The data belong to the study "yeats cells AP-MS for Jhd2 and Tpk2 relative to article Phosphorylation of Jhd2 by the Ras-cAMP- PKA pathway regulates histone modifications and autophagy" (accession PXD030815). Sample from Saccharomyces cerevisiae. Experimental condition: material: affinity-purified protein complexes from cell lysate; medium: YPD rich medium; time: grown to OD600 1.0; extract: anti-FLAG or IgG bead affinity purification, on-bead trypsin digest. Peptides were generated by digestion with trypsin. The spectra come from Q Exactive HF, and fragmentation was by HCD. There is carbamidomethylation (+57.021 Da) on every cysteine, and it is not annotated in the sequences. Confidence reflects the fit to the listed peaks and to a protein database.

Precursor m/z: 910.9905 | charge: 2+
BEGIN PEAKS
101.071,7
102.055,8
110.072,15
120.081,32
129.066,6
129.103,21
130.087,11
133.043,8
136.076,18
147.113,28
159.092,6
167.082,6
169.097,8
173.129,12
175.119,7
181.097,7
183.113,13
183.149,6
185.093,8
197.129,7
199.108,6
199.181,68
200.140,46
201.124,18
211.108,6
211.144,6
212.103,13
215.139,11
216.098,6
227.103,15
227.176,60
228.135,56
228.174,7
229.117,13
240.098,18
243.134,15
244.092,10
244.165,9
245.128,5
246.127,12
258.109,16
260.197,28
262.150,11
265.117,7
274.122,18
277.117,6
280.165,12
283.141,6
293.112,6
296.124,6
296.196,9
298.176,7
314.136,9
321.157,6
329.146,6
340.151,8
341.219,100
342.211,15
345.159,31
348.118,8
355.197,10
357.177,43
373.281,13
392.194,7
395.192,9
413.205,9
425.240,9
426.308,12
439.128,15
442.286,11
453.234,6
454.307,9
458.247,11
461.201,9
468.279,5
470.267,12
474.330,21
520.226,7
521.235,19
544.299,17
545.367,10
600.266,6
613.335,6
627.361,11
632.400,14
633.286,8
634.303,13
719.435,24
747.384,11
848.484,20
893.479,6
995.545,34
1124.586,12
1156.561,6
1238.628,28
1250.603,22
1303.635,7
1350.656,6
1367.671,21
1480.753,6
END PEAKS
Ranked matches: {"LLNLENEFESSATIIK": 0.90}
PTMs: none; Calculated mass: 1819.9567 Da; Precursor error: +5.3 ppm; Explained intensity: 41%; Cleavages seen: 13 of 15; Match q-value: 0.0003; Order not fixed by the main ion series: F8-E9
Matched peaks:
immonium E 102.055
immonium F 120.081
y_1-H2O+ 129.103
y_1-NH3+ 130.087
y_1+ 147.113
a_2+ 199.181
b_2+ 227.176
y_2+ 260.197
b_3+ 341.219
NLE internal 357.177
y_3+ 373.281
a_4+ 426.308
b_4+ 454.307
y_4+ 474.330
y_5+ 545.367
y_6+ 632.400
y_7+ 719.435
y_9+ 995.545
y_10+ 1124.586
y_11+ 1238.628
y_12-NH3+ 1350.656
y_12+ 1367.671
y_13+ 1480.753